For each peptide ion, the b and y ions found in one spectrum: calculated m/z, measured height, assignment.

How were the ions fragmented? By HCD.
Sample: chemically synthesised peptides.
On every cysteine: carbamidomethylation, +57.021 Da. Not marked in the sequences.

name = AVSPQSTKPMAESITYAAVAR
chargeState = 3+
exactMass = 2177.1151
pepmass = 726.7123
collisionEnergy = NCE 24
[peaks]
171.1128 24 b2, 175.1190 2 y1, 246.1561 5 y2, 258.1448 20 b3, 325.6847 1 y6++, 345.2245 8 y3, 376.2085 8 y7++, 416.2616 24 y4, 432.7505 2 y8++, 476.2665 1 y9++
483.2562 2 b5, 487.2987 40 y5, 570.2882 1 b6, 614.3055 6 b12++, 650.3621 57 y6, 657.8215 12 b13++, 671.3359 8 b7, 690.3530 7 y13++, 714.3636 3 b14++, 751.4097 100 y7
754.4005 5 y14++, 764.8875 12 b15++, 799.4308 3 b8, 804.9243 3 y15++, 848.4404 21 y16++, 864.4938 14 y8, 881.9376 3 b17++, 912.4697 9 y17++, 917.4562 2 b18++, 951.5258 16 y9
960.9960 64 y18++, 1004.5120 47 y19++, 1027.5240 2 b10, 1080.5684 5 y10, 1098.5612 2 b11, 1151.6055 2 y11, 1227.6038 5 b12, 1314.6359 3 b13, 1379.6987 5 y13, 1427.7198 2 b14

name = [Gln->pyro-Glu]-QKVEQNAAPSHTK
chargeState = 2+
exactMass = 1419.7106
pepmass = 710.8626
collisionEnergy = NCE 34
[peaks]
147.1128 6 y1, 240.1343 44 b2, 248.1605 25 y2, 339.2027 43 b3, 385.2194 14 y3, 468.2453 20 b4, 472.2514 10 y4, 541.7649 3 y10++, 569.3042 100 y5, 587.2860 4 b11++
591.2991 3 y11++, 596.3038 10 b5, 637.8098 8 b12++, 640.3413 43 y6, 710.3468 11 b6, 711.3784 82 y7, 781.3839 8 b7, 825.4213 38 y8, 852.4210 12 b8, 949.4738 1 b9
953.4799 17 y9, 1036.5059 4 b10, 1082.5225 23 y10, 1173.5647 7 b11, 1181.5909 8 y11, 1274.6124 1 b12

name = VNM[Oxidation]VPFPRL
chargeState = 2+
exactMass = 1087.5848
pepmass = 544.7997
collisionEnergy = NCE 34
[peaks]
132.1019 4 y1, 214.1186 19 b2, 288.2030 2 y2, 315.1921 2 y5++, 361.1540 27 b3, 385.2558 9 y3, 532.3242 4 y4, 629.3770 100 y5, 728.4454 17 y6, 875.4808 8 y7
989.5237 2 y8

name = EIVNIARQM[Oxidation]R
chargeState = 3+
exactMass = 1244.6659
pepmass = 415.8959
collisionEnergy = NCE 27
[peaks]
175.1190 3 y1, 243.1339 3 b2, 303.6606 2 y4++, 339.1792 20 y5++, 395.7213 23 y6++, 452.7427 100 y7++, 502.2769 87 y8++, 558.8190 4 y9++

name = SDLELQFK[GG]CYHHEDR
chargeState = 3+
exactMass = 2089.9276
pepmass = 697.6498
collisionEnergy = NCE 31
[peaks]
175.1190 33 y1, 203.0663 29 b2, 290.1459 16 y2, 316.1503 40 b3, 347.1568 4 y5++, 419.1885 19 y3, 445.1929 33 b4, 508.7038 10 y7++, 556.2474 48 y4, 558.2770 11 b5
629.7727 38 y8++, 693.3063 23 y5, 703.3069 88 y9++, 767.3362 50 y10++, 823.8782 100 y11++, 856.3696 10 y6, 888.3995 64 y12++, 944.9416 23 y13++, 1016.4003 31 y7, 1258.5382 10 y8
1405.6066 7 y9

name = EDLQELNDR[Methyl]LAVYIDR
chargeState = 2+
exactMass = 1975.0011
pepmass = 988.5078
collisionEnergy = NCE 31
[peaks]
175.1190 35 y1, 245.0768 3 b2, 290.1459 2 y2, 403.2299 2 y3, 486.2195 2 b4, 510.3035 40 y8++, 566.2933 12 y4, 665.3617 5 y5, 681.3804 18 y11++, 736.3988 7 y6
745.9017 3 y12++, 849.4828 8 y7, 866.4730 100 y14++, 923.9865 8 y15++, 957.4160 3 b8, 1019.5997 6 y8, 1410.7223 7 b12, 1801.8967 12 b15

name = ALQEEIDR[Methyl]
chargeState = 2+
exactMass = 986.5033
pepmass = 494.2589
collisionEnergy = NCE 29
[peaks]
185.1284 33 b2, 189.1346 21 y1, 304.1616 29 y2, 313.1870 13 b3, 402.1983 14 y6++, 417.2456 28 y3, 442.2296 3 b4, 458.7404 4 y7++, 546.2882 40 y4, 571.2722 1 b5
675.3308 100 y5, 803.3893 89 y6, 916.4734 1 y7

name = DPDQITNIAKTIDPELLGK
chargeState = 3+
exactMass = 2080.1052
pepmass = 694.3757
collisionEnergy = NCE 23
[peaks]
147.1128 7 y1, 204.1343 12 y2, 213.0870 19 b2, 317.2183 5 y3, 328.1139 26 b3, 328.7025 6 y6++, 386.2160 4 y7++, 430.3024 4 y4, 442.7580 2 y8++, 456.1725 40 b4
493.2819 4 y9++, 548.7853 7 b10++, 557.3293 19 y10++, 569.2566 31 b5, 592.8479 15 y11++, 599.3091 42 b11++, 649.3900 5 y12++, 655.8512 30 b12++, 670.3043 6 b6, 706.4114 16 y13++
713.3646 47 b13++, 756.9352 100 y14++, 771.4247 72 y7, 813.4772 69 y15++, 826.4123 4 b15++, 877.5065 31 y16++, 884.5088 12 y8, 897.4312 10 b8, 935.0200 39 y17++, 939.4964 6 b17++
968.4683 13 b9, 985.5565 17 y9, 1096.5634 3 b10, 1113.6514 2 y10, 1197.6110 4 b11

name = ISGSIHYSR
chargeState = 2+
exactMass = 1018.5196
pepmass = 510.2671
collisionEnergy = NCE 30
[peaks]
175.1190 14 y1, 201.1234 20 b2, 262.1510 8 y2, 281.6403 11 y4++, 338.1823 4 y5++, 345.1768 10 b4, 381.6983 6 y6++, 410.2090 32 y7++, 425.2143 18 y3, 453.7250 100 y8++
562.2732 40 y4, 595.3198 2 b6, 675.3573 13 y5, 762.3893 8 y6, 819.4108 44 y7, 906.4428 69 y8

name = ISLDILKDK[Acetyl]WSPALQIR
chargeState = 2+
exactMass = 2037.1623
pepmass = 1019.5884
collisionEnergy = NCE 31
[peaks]
175.1190 16 y1, 201.1234 9 b2, 416.2616 7 y3, 429.2344 60 b4, 542.3184 36 b5, 692.3908 26 y11++, 697.4355 46 y6, 748.9328 20 y12++, 784.4676 56 y7, 805.4749 8 y13++
862.9883 7 y14++, 898.5244 8 b8, 919.5303 8 y15++, 963.0464 14 y16++, 970.5469 55 y8, 1068.6299 19 b9, 1140.6523 44 y9, 1254.7092 6 b10, 1255.6793 100 y10, 1383.7743 56 y11
1496.8584 38 y12

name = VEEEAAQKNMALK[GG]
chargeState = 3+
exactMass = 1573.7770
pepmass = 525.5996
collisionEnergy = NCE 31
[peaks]
229.1183 61 b2, 261.1557 100 y1, 358.1609 7 b3, 374.2398 45 y2, 409.7313 2 y6++, 443.2193 2 b8++, 445.2769 11 y3, 487.2035 4 b4, 500.2407 13 b9++, 509.2791 3 y8++
544.7977 6 y9++, 565.7610 3 b10++, 576.3174 5 y4, 609.3190 4 y10++, 629.2777 4 b6, 673.8403 13 y11++, 690.3604 5 y5, 738.3616 10 y12++, 818.4553 12 y6, 946.5139 7 y7
999.4742 8 b9, 1017.5510 8 y8, 1088.5881 5 y9, 1130.5146 2 b10, 1201.5518 4 b11

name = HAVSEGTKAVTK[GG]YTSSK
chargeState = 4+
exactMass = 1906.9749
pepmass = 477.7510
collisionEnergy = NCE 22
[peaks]
147.1128 7 y1, 209.1033 9 b2, 234.1448 11 y2, 291.1375 2 b6++, 293.1476 6 y5++, 308.1717 4 b3, 321.1768 32 y3, 395.2037 4 b4, 414.2165 14 y6++, 422.2245 80 y4
441.2274 7 b9++, 441.9054 30 b12+++, 443.2454 6 y11+++, 462.2525 23 y12+++, 464.7404 14 y7++, 490.7616 30 b10++, 496.2598 34 b13+++, 524.2463 16 b5, 529.9424 19 b14+++, 541.2855 31 b11++
549.7931 61 y9++, 558.9531 7 b15+++, 581.2678 4 b6, 585.2878 100 y5, 587.9637 6 b16+++, 590.9792 3 y16+++, 613.8406 5 y10++, 662.3544 12 b12++, 664.3644 7 y11++, 682.3155 6 b7
692.8752 17 y12++, 800.9125 4 y14++, 827.4258 5 y6

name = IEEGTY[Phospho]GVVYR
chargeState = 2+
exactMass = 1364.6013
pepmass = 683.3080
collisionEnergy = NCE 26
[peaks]
175.1190 14 y1, 243.1339 100 b2, 338.1823 47 y2, 372.1765 23 b3, 429.1980 5 b4, 437.2507 49 y3, 469.2126 23 y7++, 497.7233 21 y8++, 530.2457 2 b5, 536.3191 7 y4
562.2446 60 y9++, 593.3406 46 y5, 626.7659 22 y10++, 773.2753 3 b6, 836.3702 38 y6, 929.3652 4 b8, 937.4179 24 y7, 994.4394 100 y8, 1028.4336 2 b9, 1123.4819 59 y9
1252.5245 11 y10